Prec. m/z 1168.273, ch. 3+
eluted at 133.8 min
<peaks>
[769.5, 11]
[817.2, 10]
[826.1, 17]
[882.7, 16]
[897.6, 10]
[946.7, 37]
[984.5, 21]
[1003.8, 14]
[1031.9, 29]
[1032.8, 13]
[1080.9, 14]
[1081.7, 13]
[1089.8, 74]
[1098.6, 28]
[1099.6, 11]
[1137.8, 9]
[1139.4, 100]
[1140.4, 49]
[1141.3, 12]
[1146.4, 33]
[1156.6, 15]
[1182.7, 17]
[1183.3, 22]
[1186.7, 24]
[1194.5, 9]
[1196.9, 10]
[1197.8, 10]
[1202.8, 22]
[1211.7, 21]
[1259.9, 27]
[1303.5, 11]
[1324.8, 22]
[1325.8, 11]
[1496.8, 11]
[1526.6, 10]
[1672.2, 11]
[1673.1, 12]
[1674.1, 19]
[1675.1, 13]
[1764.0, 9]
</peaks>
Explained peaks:
* 897.6 = y5
* 984.5 = y6 +S
* 1098.6 = y7 +N
* 1211.7 = y8 +L
* 1324.8 = y9 +I
* 1496.8 = y11 +GD
* 769.5 = b10^2
* 826.1 = b11^2 +L
* 1764.0 = b12 +L
* 882.7 = b12^2
* 1089.8 = b16^2
* 1146.4 = b17^2 +I
* 1137.8 = b17-H2O^2
* 946.7 = b13^2 or b5
* 1099.6 = y7 M+1
* 1325.8 = y9 M+1
Top candidate: [TMTpro]-IRQEDENFNSLLQN[Deamidated]GDILNSSTEEK[TMTpro]
Match confidence: 0.70
Not ruled out: [TMTpro]-IRQEDENFNSLLQNGDILNSSTEEK[TMTpro] at M+1, 0.15
Source protein: Erbin (ERBIN, Q96RT1)
Location: 695-719
Taxon: Homo sapiens
Neutral mass: 3501.797 Da

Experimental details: Taxon: Homo sapiens. Experimental condition: strain: HEK293A; material: cells; extract: streptavidin pulldown of biotinylated proteins; multiplexed conditions: Galphaq(Q209L)-TurboID, Galphaq(wild type)-TurboID, TurboID-CaaX control. Digest: trypsin. Run on Orbitrap Fusion, fragmented with CID. The fragment scans are low resolution (about ±0.5 m/z).